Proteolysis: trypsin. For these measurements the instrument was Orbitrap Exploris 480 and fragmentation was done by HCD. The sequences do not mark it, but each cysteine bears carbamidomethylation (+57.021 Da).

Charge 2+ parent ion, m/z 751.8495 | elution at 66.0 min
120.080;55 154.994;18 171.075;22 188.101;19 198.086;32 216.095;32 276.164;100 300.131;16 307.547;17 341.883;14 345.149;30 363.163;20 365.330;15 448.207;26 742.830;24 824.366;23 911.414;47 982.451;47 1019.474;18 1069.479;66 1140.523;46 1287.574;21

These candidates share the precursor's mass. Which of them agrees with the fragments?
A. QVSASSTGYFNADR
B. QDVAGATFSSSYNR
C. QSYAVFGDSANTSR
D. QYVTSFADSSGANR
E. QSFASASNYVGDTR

Option E. Matched b and y ion counts: 0 for A, 0 for B, 2 for C, 0 for D and 9 for E.

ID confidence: 0.99
Peak assignments: 276.164: y2, 448.207: y4, 824.366: y7, 911.414: y8, 982.451: y9, 1069.479: y10, 1140.523: y11, 1287.574: y12, 216.095: b2, 363.163: b3, 198.086: b2-H2O, 345.149: b3-H2O, 188.101: a2, 742.830: p-H2O^2, 120.080: F immonium